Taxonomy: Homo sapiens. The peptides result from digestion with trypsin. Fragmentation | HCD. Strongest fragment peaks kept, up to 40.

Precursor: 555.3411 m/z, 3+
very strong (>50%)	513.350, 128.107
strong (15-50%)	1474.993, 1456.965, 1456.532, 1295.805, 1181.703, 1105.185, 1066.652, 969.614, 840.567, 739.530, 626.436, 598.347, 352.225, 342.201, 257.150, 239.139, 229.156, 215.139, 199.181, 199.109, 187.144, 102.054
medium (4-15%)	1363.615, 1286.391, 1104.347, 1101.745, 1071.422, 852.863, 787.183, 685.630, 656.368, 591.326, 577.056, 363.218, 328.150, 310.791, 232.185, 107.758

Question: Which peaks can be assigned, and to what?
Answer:
102.054	imm E
128.107	a1
187.144	internal TL-CO
215.139	internal TL
229.156	a2
239.139	b2-H2O
257.150	b2
328.150	internal PET
342.201	internal LID
352.225	b3-H2O
513.350	y4
598.347	b5
626.436	y5
739.530	y6
840.567	y7
969.614	y8
1066.652	y9
1181.703	y10

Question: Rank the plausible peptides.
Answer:
1. [+42.0106]-LTLIDPETLLPRLK (confidence 99%)